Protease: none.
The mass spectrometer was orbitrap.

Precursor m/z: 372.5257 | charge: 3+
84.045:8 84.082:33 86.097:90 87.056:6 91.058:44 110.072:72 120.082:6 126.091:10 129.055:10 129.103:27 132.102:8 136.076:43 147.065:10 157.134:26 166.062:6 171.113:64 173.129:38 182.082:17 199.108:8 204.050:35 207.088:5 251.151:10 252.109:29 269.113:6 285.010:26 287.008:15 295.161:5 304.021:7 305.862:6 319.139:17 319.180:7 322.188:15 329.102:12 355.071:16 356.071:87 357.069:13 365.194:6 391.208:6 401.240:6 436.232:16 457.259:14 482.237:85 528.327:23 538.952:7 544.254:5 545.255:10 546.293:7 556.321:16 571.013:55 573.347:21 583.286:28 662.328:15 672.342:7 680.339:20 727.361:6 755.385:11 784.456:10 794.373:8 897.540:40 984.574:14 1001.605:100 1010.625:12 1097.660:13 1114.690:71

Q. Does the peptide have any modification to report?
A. Modifications to report: none.

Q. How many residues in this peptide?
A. The peptide has 10 residues.

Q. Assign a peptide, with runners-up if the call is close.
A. AIHNPTGRSY [0.99]

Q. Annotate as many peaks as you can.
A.
m/z 86.097: immonium L/I
m/z 482.237: y4
m/z 110.072: immonium H
m/z 136.076: immonium Y
m/z 583.286: y5
m/z 157.134: a2
m/z 680.339: y6
m/z 182.082: y1
m/z 436.232: b4
m/z 322.188: b3
m/z 662.328: y6-H2O
m/z 87.056: immonium N
m/z 269.113: y2
m/z 365.194: int. IHN